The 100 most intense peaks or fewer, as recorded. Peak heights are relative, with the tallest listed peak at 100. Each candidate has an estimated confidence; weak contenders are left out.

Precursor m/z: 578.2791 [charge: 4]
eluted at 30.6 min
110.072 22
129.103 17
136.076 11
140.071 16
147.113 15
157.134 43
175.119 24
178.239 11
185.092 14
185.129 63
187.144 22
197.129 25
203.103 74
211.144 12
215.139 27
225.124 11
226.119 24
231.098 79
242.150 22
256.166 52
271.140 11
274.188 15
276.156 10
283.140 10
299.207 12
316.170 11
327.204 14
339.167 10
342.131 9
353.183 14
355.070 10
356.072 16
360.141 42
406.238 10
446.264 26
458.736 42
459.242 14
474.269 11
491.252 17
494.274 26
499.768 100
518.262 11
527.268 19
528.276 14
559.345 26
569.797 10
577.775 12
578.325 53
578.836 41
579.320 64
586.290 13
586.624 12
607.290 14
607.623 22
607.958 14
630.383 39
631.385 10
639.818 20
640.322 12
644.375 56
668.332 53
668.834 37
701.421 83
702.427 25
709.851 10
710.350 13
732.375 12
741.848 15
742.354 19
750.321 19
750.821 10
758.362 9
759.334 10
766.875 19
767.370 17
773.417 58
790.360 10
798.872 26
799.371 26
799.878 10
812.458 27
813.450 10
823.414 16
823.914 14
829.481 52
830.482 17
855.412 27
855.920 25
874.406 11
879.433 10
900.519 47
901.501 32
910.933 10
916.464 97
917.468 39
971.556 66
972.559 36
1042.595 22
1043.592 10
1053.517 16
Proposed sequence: TEEIQLNM(ox)GPQHPSTHGVYR (prob. 0.99)
Modifications: oxidation on M8 | Formula: C98H152N30O33S | Monoisotopic mass: 2309.0859 Da | Share of listed intensity explained: 37% | Bonds covered: 13 of 19 | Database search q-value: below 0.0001 | Stretches of unproven order: T1-E2, I4-Q5, P10-Q11, P13-S14, G17-Y19
Annotated peaks: y1 +R (175.12), y4 +GVY (494.27), y5++ +H (316.17), y6 +T (732.38), y8 +PS (916.46), y8++ (458.74), y9 +H (1053.52), y9++ (527.27), y11++ +PQ (639.82), y12++ +G (668.33), y13++ +M(ox) (741.85), y14++ +N (798.87), y15++ +L (855.41), b2 +TE (231.10), b3 +E (360.14), y9-H2O++ (518.26), y13-CH4SO++ (709.85), y14-CH4SO++ (766.88), y14-NH3++ (790.36), y15-CH4SO++ (823.41), y16-NH3++ (910.93), b3-H2O (342.13), a2 (203.10), internal GPQ (283.14), immonium H (110.07), immonium Y (136.08), y8++ isotope (459.24), y11++ isotope (640.32), y12++ isotope (668.83), y13-CH4SO++ isotope (710.35), y13++ isotope (742.35), y14-CH4SO++ isotope (767.37), y14++ isotope (799.37), y14++ 2nd isotope (799.88), y15-CH4SO++ isotope (823.91), y15++ isotope (855.92), y8 isotope (917.47)

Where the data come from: The sample comes from Moorella thermoacetica ATCC 39073. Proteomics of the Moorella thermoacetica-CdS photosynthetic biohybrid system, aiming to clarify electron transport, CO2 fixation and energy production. Protease used: trypsin. The fragmentation method was HCD, and the measurements were made on Orbitrap Fusion Lumos.